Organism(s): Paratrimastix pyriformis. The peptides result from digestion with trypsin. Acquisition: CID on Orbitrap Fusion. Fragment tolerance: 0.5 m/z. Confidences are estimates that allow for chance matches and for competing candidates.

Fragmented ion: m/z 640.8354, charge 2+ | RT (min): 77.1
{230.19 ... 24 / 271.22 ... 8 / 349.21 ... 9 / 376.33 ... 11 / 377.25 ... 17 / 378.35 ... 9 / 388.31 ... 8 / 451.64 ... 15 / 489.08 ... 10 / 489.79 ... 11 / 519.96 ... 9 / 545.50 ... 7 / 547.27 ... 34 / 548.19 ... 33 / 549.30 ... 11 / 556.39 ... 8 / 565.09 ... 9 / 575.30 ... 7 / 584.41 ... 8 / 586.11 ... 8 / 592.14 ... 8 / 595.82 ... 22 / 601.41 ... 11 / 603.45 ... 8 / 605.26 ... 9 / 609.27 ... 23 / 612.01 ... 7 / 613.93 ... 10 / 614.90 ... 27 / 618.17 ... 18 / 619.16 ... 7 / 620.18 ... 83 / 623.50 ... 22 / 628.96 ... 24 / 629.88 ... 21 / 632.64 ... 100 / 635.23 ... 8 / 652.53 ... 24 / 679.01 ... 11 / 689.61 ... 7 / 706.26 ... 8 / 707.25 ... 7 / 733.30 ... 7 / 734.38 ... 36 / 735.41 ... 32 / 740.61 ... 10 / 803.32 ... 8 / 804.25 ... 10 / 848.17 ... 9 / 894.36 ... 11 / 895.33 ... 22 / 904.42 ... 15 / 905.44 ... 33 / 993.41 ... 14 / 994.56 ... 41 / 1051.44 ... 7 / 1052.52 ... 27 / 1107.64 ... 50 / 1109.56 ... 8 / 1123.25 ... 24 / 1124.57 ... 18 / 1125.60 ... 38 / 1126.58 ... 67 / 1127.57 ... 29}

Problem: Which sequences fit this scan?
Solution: [+229.1629]-FGNGEC[+57.0215]VLR
ID confidence: confident

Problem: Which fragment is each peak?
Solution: 632.64 precursor-NH3(2+); 734.38 b5; 547.27 y4; 377.25 b1; 904.42 y8; 993.41 b7; 894.36 b6; 349.21 a1; 605.26 b4; 706.26 a5; 271.22 y2-NH3; 733.30 y6